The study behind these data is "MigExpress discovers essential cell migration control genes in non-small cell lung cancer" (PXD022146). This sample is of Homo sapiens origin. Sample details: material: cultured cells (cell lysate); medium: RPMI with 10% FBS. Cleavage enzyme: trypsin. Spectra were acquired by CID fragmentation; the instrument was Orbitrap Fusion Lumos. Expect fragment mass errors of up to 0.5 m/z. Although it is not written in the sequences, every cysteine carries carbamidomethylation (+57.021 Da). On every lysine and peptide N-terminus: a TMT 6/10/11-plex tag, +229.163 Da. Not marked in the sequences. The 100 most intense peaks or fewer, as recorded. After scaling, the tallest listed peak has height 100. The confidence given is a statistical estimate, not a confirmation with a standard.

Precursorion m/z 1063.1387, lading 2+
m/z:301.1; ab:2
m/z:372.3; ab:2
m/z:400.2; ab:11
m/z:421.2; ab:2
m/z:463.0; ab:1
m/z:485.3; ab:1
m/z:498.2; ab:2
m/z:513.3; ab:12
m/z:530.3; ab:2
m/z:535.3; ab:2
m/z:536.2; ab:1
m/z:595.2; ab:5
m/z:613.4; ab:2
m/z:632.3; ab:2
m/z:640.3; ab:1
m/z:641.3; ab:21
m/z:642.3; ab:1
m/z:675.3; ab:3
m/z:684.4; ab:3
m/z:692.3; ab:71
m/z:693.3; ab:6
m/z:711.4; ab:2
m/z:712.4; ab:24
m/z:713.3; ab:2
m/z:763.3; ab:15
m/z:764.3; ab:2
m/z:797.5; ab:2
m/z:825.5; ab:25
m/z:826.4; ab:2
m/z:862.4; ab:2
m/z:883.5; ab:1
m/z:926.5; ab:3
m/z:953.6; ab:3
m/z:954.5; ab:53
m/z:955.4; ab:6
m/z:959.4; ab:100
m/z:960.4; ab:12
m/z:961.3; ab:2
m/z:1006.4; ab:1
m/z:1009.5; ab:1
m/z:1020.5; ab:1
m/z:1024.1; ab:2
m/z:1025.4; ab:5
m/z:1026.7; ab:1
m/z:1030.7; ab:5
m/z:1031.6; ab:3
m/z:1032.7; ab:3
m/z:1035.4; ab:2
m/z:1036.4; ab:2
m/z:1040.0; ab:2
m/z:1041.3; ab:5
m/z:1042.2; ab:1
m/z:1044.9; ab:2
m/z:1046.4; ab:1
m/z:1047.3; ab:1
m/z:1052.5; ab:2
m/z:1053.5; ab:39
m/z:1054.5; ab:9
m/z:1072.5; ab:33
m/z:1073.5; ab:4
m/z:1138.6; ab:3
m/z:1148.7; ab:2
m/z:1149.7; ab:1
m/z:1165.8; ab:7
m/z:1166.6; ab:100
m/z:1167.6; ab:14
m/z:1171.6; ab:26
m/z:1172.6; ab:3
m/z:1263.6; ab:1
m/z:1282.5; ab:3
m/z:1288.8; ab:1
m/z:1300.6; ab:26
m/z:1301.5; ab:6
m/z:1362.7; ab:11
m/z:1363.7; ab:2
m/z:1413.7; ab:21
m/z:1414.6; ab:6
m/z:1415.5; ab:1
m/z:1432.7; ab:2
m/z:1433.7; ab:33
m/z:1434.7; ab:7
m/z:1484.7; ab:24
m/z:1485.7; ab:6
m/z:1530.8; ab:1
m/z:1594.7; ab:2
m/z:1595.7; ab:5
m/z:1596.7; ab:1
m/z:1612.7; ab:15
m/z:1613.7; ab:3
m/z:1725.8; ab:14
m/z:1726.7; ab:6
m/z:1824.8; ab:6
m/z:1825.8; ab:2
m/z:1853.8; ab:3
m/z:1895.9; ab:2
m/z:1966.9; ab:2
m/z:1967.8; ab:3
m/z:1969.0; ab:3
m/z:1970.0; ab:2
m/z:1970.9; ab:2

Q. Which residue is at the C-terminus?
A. R, arginine.

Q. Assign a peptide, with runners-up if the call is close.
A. AVLQALEVLPVAPPPEPR (99%)

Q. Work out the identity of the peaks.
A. a(2) 372.3; b(2) 400.2; a(3) 485.3; b(3) 513.3; y(5) 595.2; b(4) 641.3; b(4) 13C 642.3; y(6)-NH3 675.3; a(5) 684.4; y(6) 692.3; y(6) 13C 693.3; b(5) 712.4; b(5) 13C 713.3; y(7) 763.3; y(7) 13C 764.3; b(6) 825.5; b(6) 13C 826.4; a(7) 926.5; b(7) 954.5; b(7) 13C 955.4; y(9) 959.4; y(9) 13C 960.4; a(8) 1025.4; b(8) 1053.5; b(8) 13C 1054.5; y(10) 1072.5; y(10) 13C 1073.5; a(9) 1138.6; b(9) 1166.6; b(9) 13C 1167.6; y(11) 1171.6; y(11) 13C 1172.6; y(12)-H2O 1282.5; y(12) 1300.6; y(12) 13C 1301.5; b(11) 1362.7; b(11) 13C 1363.7; y(13) 1413.7; y(13) 13C 1414.6; b(12) 1433.7; b(12) 13C 1434.7; y(14) 1484.7; y(14) 13C 1485.7; b(13) 1530.8; y(15)-H2O 1594.7; y(15)-NH3 1595.7; y(15)-NH3 13C 1596.7; y(15) 1612.7; y(15) 13C 1613.7; y(16) 1725.8; y(16) 13C 1726.7; y(17) 1824.8; y(17) 13C 1825.8; b(16) 1853.8

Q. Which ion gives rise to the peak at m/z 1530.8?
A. That peak, m/z 1530.8, is b(13): the first 13 residues (AVLQALEVLPVAP), charge 1+.

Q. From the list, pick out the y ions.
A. y5, y6, y7, y9, y10, y11, y12, y13, y14, y15, y16 and y17.